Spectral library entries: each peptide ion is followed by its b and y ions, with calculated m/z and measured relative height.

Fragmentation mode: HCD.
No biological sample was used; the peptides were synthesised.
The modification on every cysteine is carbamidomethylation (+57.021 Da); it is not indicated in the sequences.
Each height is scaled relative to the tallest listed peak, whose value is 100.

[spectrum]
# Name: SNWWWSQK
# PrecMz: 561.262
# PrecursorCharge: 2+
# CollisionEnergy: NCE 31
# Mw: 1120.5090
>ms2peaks
(1034.484, 1) [y7], (920.441, 65) [y6], (760.320, 1) [b5], (734.362, 83) [y5], (574.241, 4) [b4], (548.283, 100) [y4]
(460.724, 6) [y6^2], (388.162, 26) [b3], (362.203, 64) [y3], (275.171, 13) [y2], (202.082, 52) [b2], (147.113, 19) [y1]

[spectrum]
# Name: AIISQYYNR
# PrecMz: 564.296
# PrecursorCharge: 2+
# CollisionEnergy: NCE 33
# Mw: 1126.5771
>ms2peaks
(1056.547, 1) [y8], (943.463, 60) [y7], (830.379, 100) [y6], (743.347, 22) [y5], (615.289, 26) [y4], (513.303, 1) [b5]
(472.235, 1) [y7^2], (452.225, 11) [y3], (415.693, 1) [y6^2], (385.245, 2) [b4], (372.177, 1) [y5^2], (298.213, 4) [b3]
(289.162, 5) [y2], (185.128, 32) [b2], (175.119, 6) [y1]

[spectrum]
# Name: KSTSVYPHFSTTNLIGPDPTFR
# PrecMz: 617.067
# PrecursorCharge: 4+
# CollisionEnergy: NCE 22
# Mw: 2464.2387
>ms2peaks
(1047.526, 1) [b9], (973.486, 1) [b18^2], (902.473, 6) [y8], (900.457, 1) [b8], (867.446, 10) [b16^2], (838.936, 21) [b15^2]
(789.389, 65) [y7], (783.402, 41) [y14^2], (782.394, 100) [b14^2], (764.383, 1) [b21^3], (732.367, 22) [y6], (725.852, 57) [b13^2]
(668.830, 2) [b12^2], (666.351, 1) [y12^2], (666.346, 1) [b6], (635.315, 4) [y5], (618.306, 1) [b11^2], (610.984, 1) [b17^3]
(578.633, 2) [b16^3], (567.783, 1) [b10^2], (559.626, 2) [b15^3], (521.932, 3) [b14^3], (520.288, 17) [y4], (503.282, 1) [b5]
(484.237, 1) [b13^3], (451.740, 6) [y8^2], (450.732, 1) [b8^2], (423.235, 1) [y3], (395.198, 31) [y7^2], (366.687, 20) [y6^2]
(318.161, 1) [y5^2], (260.648, 1) [y4^2], (175.119, 1) [y1]

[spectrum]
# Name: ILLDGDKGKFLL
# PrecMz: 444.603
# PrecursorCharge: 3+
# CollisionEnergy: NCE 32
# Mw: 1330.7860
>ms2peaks
(992.541, 77) [y9], (609.858, 36) [y11^2], (553.316, 100) [y10^2], (496.774, 83) [y9^2], (439.261, 26) [y8^2], (245.186, 54) [y2]
(227.175, 52) [b2], (132.102, 71) [y1]

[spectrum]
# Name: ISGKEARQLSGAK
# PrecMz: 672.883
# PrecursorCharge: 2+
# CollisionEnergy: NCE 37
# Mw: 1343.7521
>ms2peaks
(1231.675, 32) [y12], (1198.654, 17) [b12], (1144.643, 36) [y11], (1127.617, 15) [b11], (1070.595, 9) [b10], (983.563, 7) [b9]
(959.527, 55) [y9], (870.479, 23) [b8], (830.484, 31) [y8], (759.447, 10) [y7], (742.421, 13) [b7], (616.341, 100) [y12^2]
(603.346, 8) [y6], (599.831, 9) [b12^2], (586.320, 6) [b6], (572.825, 41) [y11^2], (564.312, 16) [b11^2], (544.315, 9) [y10^2]
(535.801, 9) [b10^2], (515.282, 9) [b5], (475.287, 9) [y5], (435.743, 9) [b8^2], (362.203, 43) [y4], (275.171, 32) [y3]
(218.150, 19) [y2], (201.123, 22) [b2], (147.113, 61) [y1]

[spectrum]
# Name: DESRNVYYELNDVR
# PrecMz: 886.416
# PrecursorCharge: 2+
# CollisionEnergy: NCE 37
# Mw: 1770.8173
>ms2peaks
(1498.645, 25) [b12], (1383.618, 9) [b11], (1284.622, 9) [y10], (1269.575, 1) [b10], (1170.579, 6) [y9], (1156.491, 15) [b9]
(1071.510, 18) [y8], (1027.448, 4) [b8], (908.447, 11) [y7], (864.385, 8) [b7], (828.902, 13) [y13^2], (764.381, 18) [y12^2]
(745.384, 5) [y6], (701.321, 4) [b6], (616.341, 9) [y5], (602.253, 1) [b5], (503.257, 3) [y4], (488.210, 6) [b4]
(389.214, 2) [y3], (332.109, 2) [b3], (274.187, 100) [y2], (245.077, 10) [b2], (175.119, 25) [y1]

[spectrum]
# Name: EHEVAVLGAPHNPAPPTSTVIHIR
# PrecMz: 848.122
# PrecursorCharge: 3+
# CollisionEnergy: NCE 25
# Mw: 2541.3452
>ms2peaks
(1422.712, 13) [b14], (1402.780, 5) [y13], (1288.737, 31) [y12], (1138.629, 28) [y22^2], (1120.647, 69) [y10], (1074.108, 21) [y21^2]
(1024.574, 36) [y20^2], (1023.595, 11) [y9], (989.055, 18) [y19^2], (939.521, 26) [y18^2], (906.468, 15) [b9], (882.979, 43) [y17^2]
(854.468, 7) [y16^2], (835.431, 9) [b8], (818.950, 29) [y15^2], (778.409, 20) [b7], (711.860, 52) [b14^2], (701.894, 6) [y13^2]
(665.325, 24) [b6], (644.872, 8) [y12^2], (627.815, 35) [b12^2], (570.793, 7) [b11^2], (566.257, 17) [b5], (560.827, 100) [y10^2]
(512.301, 4) [y9^2], (495.220, 22) [b4], (396.151, 32) [b3], (288.203, 3) [y2], (267.109, 41) [b2], (175.119, 7) [y1]

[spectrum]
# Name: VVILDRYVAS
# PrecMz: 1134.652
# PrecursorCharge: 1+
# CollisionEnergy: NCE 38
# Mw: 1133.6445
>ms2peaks
(1029.609, 9) [b9], (958.572, 6) [b8], (859.504, 10) [b7], (710.347, 7) [y6], (696.440, 30) [b6], (595.320, 63) [y5]
(540.339, 5) [b5], (425.312, 7) [b4], (312.228, 60) [b3], (199.144, 100) [b2]

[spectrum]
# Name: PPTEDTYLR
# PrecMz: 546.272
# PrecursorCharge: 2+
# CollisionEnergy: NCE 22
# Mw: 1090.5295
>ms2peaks
(994.484, 36) [y8], (917.425, 5) [b8], (897.431, 16) [y7], (804.341, 2) [b7], (796.384, 7) [y6], (667.341, 8) [y5]
(552.314, 15) [y4], (540.230, 11) [b5], (497.746, 100) [y8^2], (451.266, 1) [y3], (449.219, 5) [y7^2], (296.160, 2) [b3]
(195.113, 3) [b2], (175.119, 6) [y1]

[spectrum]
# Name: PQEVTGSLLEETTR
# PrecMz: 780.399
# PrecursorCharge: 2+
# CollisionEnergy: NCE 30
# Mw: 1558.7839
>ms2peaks
(1462.738, 6) [y13], (1334.680, 66) [y12], (1205.637, 38) [y11], (1106.569, 95) [y10], (1005.521, 61) [y9], (948.500, 19) [y8]
(861.468, 18) [y7], (748.384, 28) [y6], (731.873, 3) [y13^2], (699.331, 5) [b7], (635.299, 17) [y5], (555.277, 13) [b5]
(506.257, 13) [y4], (454.230, 48) [b4], (377.214, 8) [y3], (355.161, 87) [b3], (226.119, 100) [b2], (175.119, 17) [y1]